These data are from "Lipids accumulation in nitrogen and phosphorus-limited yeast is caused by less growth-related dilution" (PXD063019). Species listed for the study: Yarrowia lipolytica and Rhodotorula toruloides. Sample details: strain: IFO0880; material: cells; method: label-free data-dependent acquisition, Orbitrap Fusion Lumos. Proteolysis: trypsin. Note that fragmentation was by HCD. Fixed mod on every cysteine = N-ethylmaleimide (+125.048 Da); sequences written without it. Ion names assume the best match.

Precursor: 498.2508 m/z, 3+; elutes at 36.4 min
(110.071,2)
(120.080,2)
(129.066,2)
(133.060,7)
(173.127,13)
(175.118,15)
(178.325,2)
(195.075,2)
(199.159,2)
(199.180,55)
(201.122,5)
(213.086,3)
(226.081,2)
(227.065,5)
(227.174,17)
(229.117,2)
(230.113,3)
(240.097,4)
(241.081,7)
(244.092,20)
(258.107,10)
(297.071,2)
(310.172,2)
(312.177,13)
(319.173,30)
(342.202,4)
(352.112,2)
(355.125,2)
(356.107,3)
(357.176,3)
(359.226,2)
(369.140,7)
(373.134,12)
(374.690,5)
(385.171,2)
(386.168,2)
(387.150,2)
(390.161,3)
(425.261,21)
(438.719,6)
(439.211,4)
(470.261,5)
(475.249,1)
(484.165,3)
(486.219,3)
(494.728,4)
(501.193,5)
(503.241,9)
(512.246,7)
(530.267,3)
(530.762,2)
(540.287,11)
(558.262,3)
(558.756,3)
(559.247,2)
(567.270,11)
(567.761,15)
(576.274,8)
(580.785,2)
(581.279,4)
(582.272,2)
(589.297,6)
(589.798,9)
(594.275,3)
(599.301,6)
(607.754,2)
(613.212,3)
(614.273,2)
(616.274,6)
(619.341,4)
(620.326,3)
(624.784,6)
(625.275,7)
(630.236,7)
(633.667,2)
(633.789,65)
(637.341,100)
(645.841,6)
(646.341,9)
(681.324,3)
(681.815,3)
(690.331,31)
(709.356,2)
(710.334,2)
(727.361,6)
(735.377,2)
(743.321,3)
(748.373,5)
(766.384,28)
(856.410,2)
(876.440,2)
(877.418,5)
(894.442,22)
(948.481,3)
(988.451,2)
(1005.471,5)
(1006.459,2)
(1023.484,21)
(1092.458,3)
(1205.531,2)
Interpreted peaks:
- 175.118: y1 +R
- 312.177: y2 +H
- 425.261: y3 +L
- 540.287: y4 +D
- 637.341: y5 +P
- 319.173: y5++
- 766.384: y6 +E
- 894.442: y7 +Q
- 1023.484: y8 +E
- 512.246: y8++
- 576.274: y9++ +Q
- 633.789: y10++ +D
- 690.331: y11++ +L
- 227.174: b2 +LL
- 342.202: b3 +D
- 470.261: b4 +Q
- 599.301: b5 +E
- 727.361: b6 +Q
- 856.410: b7 +E
- 310.172: y5-H2O++
- 748.373: y6-H2O
- 374.690: y6-H2O++
- 877.418: y7-NH3
- 438.719: y7-H2O++
- 439.211: y7-NH3++
- 1005.471: y8-H2O
- 1006.459: y8-NH3
- 503.241: y8-H2O++
- 567.270: y9-H2O++
- 567.761: y9-NH3++
- 624.784: y10-H2O++
- 625.275: y10-NH3++
- 681.324: y11-H2O++
- 681.815: y11-NH3++
- 582.272: b5-NH3
- 709.356: b6-H2O
- 710.334: b6-NH3
- 199.180: a2
- 201.122: int. LD-CO
- 213.086: int. PD
- 229.117: int. LD
- 230.113: int. QE-CO
- 240.097: int. QE-H2O
- 244.092: int. DQ
- 258.107: int. QE
- 355.125: int. DQE-H2O
- 357.176: int. LDQ
- 369.140: int. EQE-H2O
- 373.134: int. DQE
- 386.168: int. QEQ
- 387.150: int. EQE
- 486.219: int. LDQE
- 501.193: int. DQEQ
- 110.071: Imm-H
Peptide matches:
#1 LLDQEQEPDLHR - near certain
Molecular formula: C63H101N19O23 | Intensity explained: 80% | Bond coverage: 11 of 11 | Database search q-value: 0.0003 | Observed mass: 1491.731 Da